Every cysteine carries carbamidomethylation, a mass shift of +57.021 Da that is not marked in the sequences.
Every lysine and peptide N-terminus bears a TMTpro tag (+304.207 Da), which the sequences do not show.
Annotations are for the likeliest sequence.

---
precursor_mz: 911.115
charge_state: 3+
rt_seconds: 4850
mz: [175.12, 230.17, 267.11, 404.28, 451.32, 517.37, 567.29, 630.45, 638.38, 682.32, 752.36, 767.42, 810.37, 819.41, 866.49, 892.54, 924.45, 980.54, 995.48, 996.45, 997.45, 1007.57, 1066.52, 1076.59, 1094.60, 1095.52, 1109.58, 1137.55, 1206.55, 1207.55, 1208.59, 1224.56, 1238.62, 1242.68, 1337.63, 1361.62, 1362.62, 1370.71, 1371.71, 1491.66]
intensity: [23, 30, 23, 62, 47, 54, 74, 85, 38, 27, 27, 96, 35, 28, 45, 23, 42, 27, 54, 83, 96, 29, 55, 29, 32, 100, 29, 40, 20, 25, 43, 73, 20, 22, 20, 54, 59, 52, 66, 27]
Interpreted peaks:
175.12 y1 +R
567.29 y5
682.32 y6 +D
810.37 y7 +Q
996.45 y8 +W
1095.52 y9 +V
1224.56 y10 +E
1361.62 y11 +H
404.28 b1 +V
517.37 b2 +L
630.45 b3 +I
892.54 b5 +FD
1007.57 b6 +D
1094.60 b7 +S
1370.71 b9 +FE
1206.55 y10-H2O
1076.59 b7-H2O
267.11 internal EH
997.45 y8 M+1
1207.55 y10-H2O M+1
1362.62 y11 M+1
1371.71 b9 M+1
Rank 1: VLIFDDSFEHEVWQDASSFR
ID confidence: confident
Modifications: only the fixed ones; Explained intensity: 62%; Backbone bonds with an ion: 14 of 19; Organism: Homo sapiens; Order not shown by the fragments: F4-D5, F8-E9, A16-F19

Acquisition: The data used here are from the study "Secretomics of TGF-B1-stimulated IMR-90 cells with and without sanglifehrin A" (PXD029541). Taxonomy: Homo sapiens. The study asks whether the natural product sanglifehrin A, which targets the collagen chaperone cyclophilin B, reduces collagen secretion by activated myofibroblasts. The secreted proteins of TGF-beta1-stimulated IMR-90 lung fibroblasts, with and without sanglifehrin A, were profiled by TMT-labelled quantitative proteomics. Each run holds a fraction of one multiplexed pool. The sample: strain: IMR-90; material: lung fibroblast culture supernatant (secretome); method: TMT multiplexed, Orbitrap Fusion Lumos; extract: tryptic peptides. Proteins were proteolysed with trypsin.